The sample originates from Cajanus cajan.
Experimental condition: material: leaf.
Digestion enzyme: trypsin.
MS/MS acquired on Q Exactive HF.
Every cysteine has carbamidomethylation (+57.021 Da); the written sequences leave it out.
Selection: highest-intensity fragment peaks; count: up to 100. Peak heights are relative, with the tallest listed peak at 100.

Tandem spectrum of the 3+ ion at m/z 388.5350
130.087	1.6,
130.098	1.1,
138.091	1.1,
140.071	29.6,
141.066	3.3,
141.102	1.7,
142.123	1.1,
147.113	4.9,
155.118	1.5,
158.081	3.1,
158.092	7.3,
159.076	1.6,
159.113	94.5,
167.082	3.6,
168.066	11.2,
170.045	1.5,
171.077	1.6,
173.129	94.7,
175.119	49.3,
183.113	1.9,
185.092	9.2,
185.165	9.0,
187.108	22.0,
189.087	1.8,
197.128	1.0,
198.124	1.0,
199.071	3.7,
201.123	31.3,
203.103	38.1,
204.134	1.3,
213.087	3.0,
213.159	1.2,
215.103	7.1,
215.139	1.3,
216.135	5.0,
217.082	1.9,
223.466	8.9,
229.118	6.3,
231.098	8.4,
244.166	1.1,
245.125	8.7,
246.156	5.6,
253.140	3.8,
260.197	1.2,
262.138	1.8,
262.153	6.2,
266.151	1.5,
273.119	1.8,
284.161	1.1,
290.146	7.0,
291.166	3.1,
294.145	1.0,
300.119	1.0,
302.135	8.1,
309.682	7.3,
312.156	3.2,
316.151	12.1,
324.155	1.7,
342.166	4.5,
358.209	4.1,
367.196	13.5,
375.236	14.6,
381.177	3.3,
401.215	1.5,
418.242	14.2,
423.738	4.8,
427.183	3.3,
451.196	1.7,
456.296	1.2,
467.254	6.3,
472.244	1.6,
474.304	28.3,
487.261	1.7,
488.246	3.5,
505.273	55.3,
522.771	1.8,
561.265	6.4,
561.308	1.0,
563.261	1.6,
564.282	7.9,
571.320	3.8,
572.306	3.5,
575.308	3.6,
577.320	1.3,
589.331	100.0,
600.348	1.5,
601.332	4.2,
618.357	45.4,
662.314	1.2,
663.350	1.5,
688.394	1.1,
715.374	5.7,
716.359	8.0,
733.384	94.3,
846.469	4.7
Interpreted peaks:
mz,ion
175.119,y1 +R
290.146,y2 +D
418.242,y3 +K
505.273,y4 +S
253.140,y4^2+
618.357,y5 +L
309.682,y5^2+
733.384,y6 +D
367.196,y6^2+
846.469,y7 +I
423.738,y7^2+
467.254,y8^2+ +S
231.098,b2 +TE
158.092,y1-NH3
273.119,y2-NH3
401.215,y3-NH3
487.261,y4-H2O
488.246,y4-NH3
600.348,y5-H2O
601.332,y5-NH3
715.374,y6-H2O
716.359,y6-NH3
522.771,y9-H2O^2+
213.087,b2-H2O
300.119,b3-H2O
203.103,a2
316.151,internal SID
Proposed peptide: TESIDLSKDR
Posterior probability: 99%
Modified residues: none; Calculated mass: 1162.5830 Da; Precursor error: +0.2 ppm; Matched intensity: 40%; Bond coverage: 8 of 9; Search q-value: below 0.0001